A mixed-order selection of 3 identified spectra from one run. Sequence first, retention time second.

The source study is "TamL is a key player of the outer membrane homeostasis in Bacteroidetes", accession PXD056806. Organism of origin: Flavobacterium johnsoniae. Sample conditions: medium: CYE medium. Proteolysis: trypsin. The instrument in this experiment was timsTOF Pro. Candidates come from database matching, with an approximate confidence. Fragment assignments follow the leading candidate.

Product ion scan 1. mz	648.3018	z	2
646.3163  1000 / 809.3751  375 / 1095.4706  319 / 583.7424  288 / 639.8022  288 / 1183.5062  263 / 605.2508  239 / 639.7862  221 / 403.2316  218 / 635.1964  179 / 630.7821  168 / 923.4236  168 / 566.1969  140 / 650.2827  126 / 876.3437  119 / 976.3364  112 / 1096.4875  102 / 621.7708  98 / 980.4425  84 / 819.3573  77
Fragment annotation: 646.3163 is y6, 809.3751 is y7, 1095.4706 is y10, 639.7862 is p-NH3²⁺, 403.2316 is y3, 923.4236 is y8, 650.2827 is b6, 876.3437 is b9-NH3, 980.4425 is y9
Rank 1: LSDGNYDGAIDR
Conf.: 0.99
Eluted at 25.5 min

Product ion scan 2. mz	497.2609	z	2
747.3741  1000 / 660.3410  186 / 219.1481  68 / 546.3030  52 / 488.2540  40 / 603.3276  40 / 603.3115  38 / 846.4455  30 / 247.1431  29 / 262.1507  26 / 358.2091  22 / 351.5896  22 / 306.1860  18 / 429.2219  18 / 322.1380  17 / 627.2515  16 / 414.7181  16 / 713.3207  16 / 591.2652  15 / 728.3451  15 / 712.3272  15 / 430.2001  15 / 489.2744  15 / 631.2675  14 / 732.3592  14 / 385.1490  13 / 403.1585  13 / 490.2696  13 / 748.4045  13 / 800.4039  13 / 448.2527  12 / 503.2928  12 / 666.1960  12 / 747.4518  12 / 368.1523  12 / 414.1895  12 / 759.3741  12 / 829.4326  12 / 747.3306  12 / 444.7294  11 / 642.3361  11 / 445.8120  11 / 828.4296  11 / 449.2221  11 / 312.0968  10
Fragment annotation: 747.3741 is y9, 660.3410 is y8, 219.1481 is a2, 546.3030 is y6, 488.2540 is p-H2O²⁺, 603.3276 is y7, 846.4455 is y10, 247.1431 is b2, 306.1860 is a3, 414.7181 is y10-H2O²⁺, 430.2001 is b5-H2O, 489.2744 is y5, 829.4326 is y10-NH3, 642.3361 is y8-H2O, 828.4296 is y10-H2O
Rank 1: FVSGGGSGIGR
Conf.: 0.99
Eluted at 38.9 min

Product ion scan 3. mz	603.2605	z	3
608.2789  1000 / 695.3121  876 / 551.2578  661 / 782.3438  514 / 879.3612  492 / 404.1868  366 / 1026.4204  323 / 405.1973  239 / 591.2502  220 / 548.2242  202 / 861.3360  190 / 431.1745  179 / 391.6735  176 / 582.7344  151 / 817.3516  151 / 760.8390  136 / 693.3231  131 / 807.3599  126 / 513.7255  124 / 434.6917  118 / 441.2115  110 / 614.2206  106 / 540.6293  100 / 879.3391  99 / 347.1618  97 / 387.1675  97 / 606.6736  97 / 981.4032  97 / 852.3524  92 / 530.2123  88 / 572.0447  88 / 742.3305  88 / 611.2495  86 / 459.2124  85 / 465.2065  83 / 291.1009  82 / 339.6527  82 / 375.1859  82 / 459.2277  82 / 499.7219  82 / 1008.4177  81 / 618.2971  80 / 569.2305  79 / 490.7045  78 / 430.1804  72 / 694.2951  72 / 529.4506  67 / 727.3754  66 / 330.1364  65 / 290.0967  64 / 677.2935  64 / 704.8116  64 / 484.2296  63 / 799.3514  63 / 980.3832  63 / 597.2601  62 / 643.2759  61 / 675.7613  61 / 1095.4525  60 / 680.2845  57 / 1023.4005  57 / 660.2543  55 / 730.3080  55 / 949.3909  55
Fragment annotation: 608.2789 is y6, 695.3121 is y7, 551.2578 is y5, 782.3438 is y8, 879.3612 is b9, 404.1868 is y4, 1026.4204 is b10, 591.2502 is y6-NH3, 548.2242 is b11-H2O²⁺, 861.3360 is b9-H2O, 431.1745 is b9-H2O²⁺, 391.6735 is y8²⁺, 817.3516 is y16²⁺, 347.1618 is y3, 387.1675 is y4-NH3, 852.3524 is y17-NH3²⁺, 465.2065 is y9²⁺, 499.7219 is y10-H2O²⁺, 1008.4177 is b10-H2O, 330.1364 is y3-NH3, 290.0967 is b3, 677.2935 is y7-H2O, 597.2601 is p-H2O³⁺, 1095.4525 is b11-H2O, 660.2543 is b6-H2O
Rank 1: SSDMKEGGSFSSGFGN[Deamidated]GR
Conf.: 0.85
Eluted at 31.6 min